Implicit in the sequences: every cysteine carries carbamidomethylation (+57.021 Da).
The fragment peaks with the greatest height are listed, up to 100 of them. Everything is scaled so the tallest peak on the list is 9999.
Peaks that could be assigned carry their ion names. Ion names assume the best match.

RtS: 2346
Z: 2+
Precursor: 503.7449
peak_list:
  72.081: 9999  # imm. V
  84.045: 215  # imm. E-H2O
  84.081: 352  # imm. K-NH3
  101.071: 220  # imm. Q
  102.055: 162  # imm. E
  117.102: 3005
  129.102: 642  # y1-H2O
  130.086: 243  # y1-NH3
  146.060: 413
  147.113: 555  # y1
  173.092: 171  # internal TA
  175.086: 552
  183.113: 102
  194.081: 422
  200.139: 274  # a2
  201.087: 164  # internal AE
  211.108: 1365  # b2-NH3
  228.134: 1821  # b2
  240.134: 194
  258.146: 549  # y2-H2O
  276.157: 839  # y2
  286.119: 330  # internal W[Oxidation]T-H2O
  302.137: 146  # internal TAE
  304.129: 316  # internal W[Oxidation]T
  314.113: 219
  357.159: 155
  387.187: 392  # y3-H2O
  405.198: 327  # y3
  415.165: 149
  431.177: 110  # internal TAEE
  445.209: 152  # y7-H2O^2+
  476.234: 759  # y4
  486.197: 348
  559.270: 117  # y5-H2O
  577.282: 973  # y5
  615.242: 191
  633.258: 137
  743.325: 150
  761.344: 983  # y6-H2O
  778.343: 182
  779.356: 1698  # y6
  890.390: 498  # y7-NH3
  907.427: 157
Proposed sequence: VQW[Oxidation]TAEEK [90%]
Mods: oxidation on W3; Molecular formula: C44H67N11O16; Calculated mass: 1005.4767 Da; Mass error: -1.5 ppm

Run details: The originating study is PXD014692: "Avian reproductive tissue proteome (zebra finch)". Taxonomy: Taeniopygia guttata. Gonads dounced in RIPA buffer, 150 µg protein run on NuPAGE gel, 4 molecular-weight fractions per sample, in-gel trypsin digestion, StageTip desalting; EASY-nLC 1200 C18 215-min gradient, Q Exactive HF Top20 DDA, MaxQuant LFQ. The sample: run type: fraction series; extract: RIPA buffer protein extract, SDS-PAGE in-gel tryptic digest. The digest was prepared with trypsin. Fragmentation type: HCD.